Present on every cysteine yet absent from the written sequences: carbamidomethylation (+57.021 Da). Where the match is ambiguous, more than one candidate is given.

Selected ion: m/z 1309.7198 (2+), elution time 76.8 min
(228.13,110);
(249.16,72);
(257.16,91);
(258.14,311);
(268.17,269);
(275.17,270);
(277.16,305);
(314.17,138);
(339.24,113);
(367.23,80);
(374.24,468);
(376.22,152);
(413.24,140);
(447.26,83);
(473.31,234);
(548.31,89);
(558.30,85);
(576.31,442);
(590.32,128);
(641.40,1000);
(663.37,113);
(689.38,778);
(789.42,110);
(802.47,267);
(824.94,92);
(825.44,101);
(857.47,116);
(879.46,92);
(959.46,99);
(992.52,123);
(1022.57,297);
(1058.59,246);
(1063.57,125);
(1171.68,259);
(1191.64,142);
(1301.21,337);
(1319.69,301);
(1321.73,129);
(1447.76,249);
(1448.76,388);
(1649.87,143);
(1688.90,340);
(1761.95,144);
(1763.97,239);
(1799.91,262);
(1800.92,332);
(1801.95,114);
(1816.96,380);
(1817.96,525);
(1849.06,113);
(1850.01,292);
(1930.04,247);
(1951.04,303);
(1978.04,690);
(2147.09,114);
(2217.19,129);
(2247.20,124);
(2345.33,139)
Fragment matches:
m/z 228.13: int(VQ)
m/z 249.16: a2
m/z 257.16: y2-H2O
m/z 258.14: y2-NH3
m/z 268.17: int(PAV)
m/z 275.17: y2
m/z 277.16: b2
m/z 314.17: int(AEL)
m/z 367.23: int(PAVV)
m/z 374.24: y3
m/z 376.22: b3
m/z 413.24: int(VAEL)
m/z 447.26: b4
m/z 473.31: y4
m/z 548.31: a5
m/z 558.30: b5-H2O
m/z 576.31: b5
m/z 641.40: y6
m/z 689.38: b6
m/z 802.47: b7
m/z 879.46: y8
m/z 992.52: y9
m/z 1058.59: b9
m/z 1063.57: y10
m/z 1171.68: b10
m/z 1191.64: y11
m/z 1301.21: precursor-NH3++
m/z 1319.69: y12
m/z 1447.76: y13
m/z 1448.76: y13 iso1
m/z 1688.90: y15
m/z 1799.91: y16-NH3
m/z 1800.92: y16-NH3 iso1
m/z 1816.96: y16
m/z 1817.96: y16 iso1
m/z 1930.04: y17
m/z 1978.04: b17
Match: IYVAELIQQLQQQALSEPAVVQK with a sodium ion in place of a proton (+21.982 Da); the site is not settled
Reliability: 90%
Protein's organism: Homo sapiens; Neutral mass: 2617.425 Da

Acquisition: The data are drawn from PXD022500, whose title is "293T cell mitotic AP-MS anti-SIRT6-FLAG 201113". The sample originates from Homo sapiens. Sample details: strain: HEK293T; material: cells; treatment: paclitaxel (mitotic arrest); time: mitosis; medium: DMEM with 10% fetal bovine serum; extract: anti-FLAG immunoprecipitation, in-gel digest. Digestion was done with trypsin. Fragment spectra were generated by HCD and measured on Q Exactive HF.